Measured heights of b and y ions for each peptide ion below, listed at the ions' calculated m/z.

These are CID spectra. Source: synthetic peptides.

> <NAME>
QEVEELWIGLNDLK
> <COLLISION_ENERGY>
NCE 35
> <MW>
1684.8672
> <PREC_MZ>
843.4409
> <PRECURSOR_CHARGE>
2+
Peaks
[258.108, 0.020] = b2,
[260.197, 0.060] = y2,
[357.177, 0.070] = b3,
[375.224, 0.040] = y3,
[479.771, 0.020] = y8²⁺,
[486.219, 0.030] = b4,
[489.267, 0.160] = y4,
[536.313, 0.050] = y9²⁺,
[600.835, 0.050] = y10²⁺,
[602.351, 0.120] = y5,
[615.262, 0.080] = b5,
[659.372, 1.000] = y6,
[665.356, 0.060] = y11²⁺,
[714.890, 0.050] = y12²⁺,
[728.346, 0.180] = b6,
[772.456, 0.580] = y7,
[779.412, 0.070] = y13²⁺,
[914.425, 0.170] = b7,
[958.536, 0.740] = y8,
[1027.510, 0.270] = b8,
[1071.620, 0.260] = y9,
[1084.531, 0.090] = b9,
[1197.615, 0.070] = b10,
[1200.662, 0.120] = y10,
[1311.658, 0.030] = b11,
[1329.705, 0.140] = y11,
[1426.685, 0.050] = b12,
[1428.773, 0.100] = y12,
[1539.769, 0.090] = b13,
[1557.816, 0.030] = y13

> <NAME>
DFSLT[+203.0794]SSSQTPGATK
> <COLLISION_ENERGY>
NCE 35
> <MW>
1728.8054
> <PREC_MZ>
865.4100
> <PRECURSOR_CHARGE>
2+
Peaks
[248.160, 0.030] = y2,
[350.135, 0.030] = b3,
[376.219, 0.020] = y4,
[463.219, 0.040] = b4,
[473.272, 1.000] = y5,
[574.320, 0.390] = y6,
[634.304, 0.010] = y11²⁺,
[702.378, 0.150] = y7,
[734.362, 0.040] = y13²⁺,
[789.410, 0.200] = y8,
[807.896, 0.060] = y14²⁺,
[876.442, 0.140] = y9,
[963.474, 0.290] = y10,
[1028.442, 0.010] = b8,
[1156.500, 0.020] = b9,
[1257.548, 0.090] = b10,
[1267.601, 0.060] = y11,
[1380.685, 0.080] = y12,
[1482.659, 0.010] = b13,
[1583.707, 0.010] = b14

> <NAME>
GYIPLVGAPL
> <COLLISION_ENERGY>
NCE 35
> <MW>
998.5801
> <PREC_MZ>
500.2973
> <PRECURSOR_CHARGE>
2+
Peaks
[221.092, 0.150] = b2,
[229.155, 0.360] = y2,
[300.192, 0.090] = y3,
[334.176, 0.430] = b3,
[357.213, 0.260] = y4,
[431.229, 0.020] = b4,
[456.282, 0.380] = y5,
[544.313, 0.210] = b5,
[569.366, 0.020] = y6,
[643.381, 0.540] = b6,
[666.419, 1.000] = y7,
[700.403, 0.030] = b7,
[771.440, 0.190] = b8,
[779.503, 0.020] = y8,
[868.493, 0.180] = b9

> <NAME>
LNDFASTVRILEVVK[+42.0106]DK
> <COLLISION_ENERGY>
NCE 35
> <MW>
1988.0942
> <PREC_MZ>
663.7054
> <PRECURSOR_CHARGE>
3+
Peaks
[228.134, 0.060] = b2,
[343.161, 0.070] = b3,
[432.245, 0.090] = y3,
[436.758, 0.010] = y7²⁺,
[490.230, 0.030] = b4,
[493.300, 0.010] = y8²⁺,
[502.762, 0.040] = b9²⁺,
[531.314, 0.080] = y4,
[559.304, 0.070] = b10²⁺,
[561.267, 0.050] = b5,
[571.351, 0.090] = y9²⁺,
[615.846, 0.070] = b11²⁺,
[620.885, 0.060] = y10²⁺,
[630.382, 0.110] = y5,
[648.299, 0.030] = b6,
[671.409, 0.070] = y11²⁺,
[680.367, 0.020] = b12²⁺,
[714.925, 0.230] = y12²⁺,
[729.901, 0.030] = b13²⁺,
[749.346, 0.020] = b7,
[750.443, 0.540] = y13²⁺,
[759.425, 0.180] = y6,
[779.435, 0.060] = b14²⁺,
[823.977, 0.410] = y14²⁺,
[848.415, 0.010] = b8,
[864.488, 0.060] = b15²⁺,
[872.509, 0.120] = y7,
[881.491, 1.000] = y15²⁺,
[922.002, 0.060] = b16²⁺,
[938.512, 0.260] = y16²⁺,
[985.593, 0.020] = y8,
[1004.516, 0.010] = b9

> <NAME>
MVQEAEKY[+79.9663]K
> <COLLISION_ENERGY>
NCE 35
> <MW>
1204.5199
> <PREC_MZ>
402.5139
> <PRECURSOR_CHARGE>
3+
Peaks
[231.116, 0.090] = b2,
[324.144, 0.020] = y4²⁺,
[359.662, 0.040] = y5²⁺,
[424.184, 0.030] = y6²⁺,
[488.217, 0.200] = b4,
[537.747, 1.000] = y8²⁺

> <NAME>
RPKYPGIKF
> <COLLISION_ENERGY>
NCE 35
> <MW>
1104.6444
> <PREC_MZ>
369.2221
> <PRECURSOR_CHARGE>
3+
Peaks
[166.086, 0.110] = y1,
[232.647, 0.020] = y4²⁺,
[254.161, 0.180] = b2,
[273.163, 0.320] = b4²⁺,
[281.173, 1.000] = y5²⁺,
[294.181, 0.030] = y2,
[321.690, 0.080] = b5²⁺,
[350.200, 0.060] = b6²⁺,
[362.705, 0.150] = y6²⁺,
[382.256, 0.270] = b3,
[407.265, 0.070] = y3,
[426.753, 0.060] = y7²⁺,
[464.287, 0.130] = y4,
[470.790, 0.300] = b8²⁺,
[475.279, 0.030] = y8²⁺,
[545.319, 0.320] = b4,
[561.340, 0.400] = y5,
[724.403, 0.020] = y6,
[812.478, 0.030] = b7

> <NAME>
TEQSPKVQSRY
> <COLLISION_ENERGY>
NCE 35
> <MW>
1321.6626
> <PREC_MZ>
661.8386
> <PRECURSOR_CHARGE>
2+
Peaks
[231.098, 0.080] = b2,
[338.182, 0.040] = y2,
[359.156, 0.060] = b3,
[390.722, 0.030] = y6²⁺,
[425.214, 0.140] = y3,
[439.248, 0.170] = y7²⁺,
[446.188, 0.070] = b4,
[482.764, 0.120] = y8²⁺,
[546.793, 0.410] = y9²⁺,
[553.273, 0.380] = y4,
[571.302, 0.250] = b10²⁺,
[611.315, 0.100] = y10²⁺,
[652.341, 0.210] = y5,
[671.336, 0.020] = b6,
[770.404, 0.100] = b7,
[780.436, 0.070] = y6,
[877.489, 1.000] = y7,
[898.463, 0.050] = b8,
[964.521, 0.420] = y8,
[985.495, 0.010] = b9,
[1092.580, 0.120] = y9